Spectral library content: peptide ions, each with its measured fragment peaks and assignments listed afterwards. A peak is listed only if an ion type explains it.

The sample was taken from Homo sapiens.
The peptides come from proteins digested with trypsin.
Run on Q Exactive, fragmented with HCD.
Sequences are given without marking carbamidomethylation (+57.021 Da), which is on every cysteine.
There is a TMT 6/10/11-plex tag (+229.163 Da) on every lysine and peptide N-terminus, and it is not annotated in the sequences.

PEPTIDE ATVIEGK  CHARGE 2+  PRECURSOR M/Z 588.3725
-----
875.538; I=120 [y6]
800.474; I=19 [b6]
774.491; I=84 [y5]
743.451; I=154 [b5]
715.455; I=18 [a5]
675.424; I=194 [y4]
614.409; I=140 [b4]
586.415; I=18 [a4]
579.371; I=58 [precursor-H2O²⁺]
562.341; I=188 [y3]
544.329; I=14 [y3-H2O]
501.323; I=280 [b3]
483.311; I=36 [b3-H2O]
473.328; I=90 [a3]
433.297; I=307 [y2]
402.255; I=289 [b2]
384.244; I=24 [b2-H2O]
376.276; I=254 [y1]
374.261; I=54 [a2]
301.208; I=223 [b1]
273.212; I=146 [a1]
230.170; I=1000 [tag ion]
-----
Confidence: confident, 99%